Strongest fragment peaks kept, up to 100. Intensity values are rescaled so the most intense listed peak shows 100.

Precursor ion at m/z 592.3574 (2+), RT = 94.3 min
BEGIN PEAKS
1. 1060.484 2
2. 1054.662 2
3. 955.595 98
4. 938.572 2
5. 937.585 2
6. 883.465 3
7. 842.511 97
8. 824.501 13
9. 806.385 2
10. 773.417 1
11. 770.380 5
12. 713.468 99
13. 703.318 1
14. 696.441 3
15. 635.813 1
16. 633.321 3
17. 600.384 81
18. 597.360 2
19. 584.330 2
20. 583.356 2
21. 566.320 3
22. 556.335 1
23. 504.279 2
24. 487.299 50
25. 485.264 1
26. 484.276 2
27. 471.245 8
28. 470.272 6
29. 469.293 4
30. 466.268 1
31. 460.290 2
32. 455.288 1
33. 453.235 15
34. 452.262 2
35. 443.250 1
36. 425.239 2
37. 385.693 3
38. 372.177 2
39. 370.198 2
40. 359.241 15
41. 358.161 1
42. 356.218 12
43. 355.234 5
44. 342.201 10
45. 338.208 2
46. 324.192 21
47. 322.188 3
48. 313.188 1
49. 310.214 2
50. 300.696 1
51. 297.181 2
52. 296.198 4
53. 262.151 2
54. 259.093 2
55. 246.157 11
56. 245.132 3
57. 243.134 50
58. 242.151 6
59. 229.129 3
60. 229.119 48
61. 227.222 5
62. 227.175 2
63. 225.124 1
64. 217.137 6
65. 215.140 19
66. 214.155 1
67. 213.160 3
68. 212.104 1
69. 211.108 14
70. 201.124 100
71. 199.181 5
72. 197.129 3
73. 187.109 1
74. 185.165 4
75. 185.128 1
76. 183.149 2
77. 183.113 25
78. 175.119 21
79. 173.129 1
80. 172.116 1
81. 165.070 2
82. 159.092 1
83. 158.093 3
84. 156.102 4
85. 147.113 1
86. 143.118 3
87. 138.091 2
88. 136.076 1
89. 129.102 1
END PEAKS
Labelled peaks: y1 at 175.12; y2 at 246.16; y3 at 359.24; y4 at 487.30; y5 at 600.38; y5++ at 300.70; y6 at 713.47; y7 at 842.51; y8 at 955.60; y9 at 1054.66; b2 at 229.12; b3 at 342.20; b4 at 471.25; b5 at 584.33; y1-NH3 at 158.09; y2-NH3 at 229.13; y4-NH3 at 470.27; y6-NH3 at 696.44; y7-H2O at 824.50; y8-H2O at 937.59; y8-H2O++ at 469.29; b2-H2O at 211.11; b3-H2O at 324.19; b4-H2O at 453.24; b5-H2O at 566.32; a2 at 201.12; a4 at 443.25; a5 at 556.34; precursor-H2O++ at 583.36; internal LA at 185.13; internal VL-CO at 185.17; internal LI-CO at 199.18; internal VL at 213.16; internal IQ-CO at 214.16; internal LE-CO at 215.14; internal LE-H2O at 225.12; internal LI at 227.18; internal IQ at 242.15; internal LE at 243.13; internal QLA at 313.19; internal LEL-H2O at 338.21; internal LIQ at 355.23; internal LEL at 356.22; internal VLEL at 455.29; internal ELIQ at 484.28
Best hit: EVLELIQLAR (99%)
Modified residues: none
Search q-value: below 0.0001
Order taken from the database: none
Further peaks fit a co-eluting peptide: M(ox)QEMEEVLHELESR (3+, m/z 592.60): y2 at 262.15; y4 at 504.28; y5 at 633.32; y6 at 770.38; y7 at 883.47

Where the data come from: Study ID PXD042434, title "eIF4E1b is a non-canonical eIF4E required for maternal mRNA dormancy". The sample derives from Danio rerio. The enzyme used for digestion was trypsin. The fragmentation method was HCD.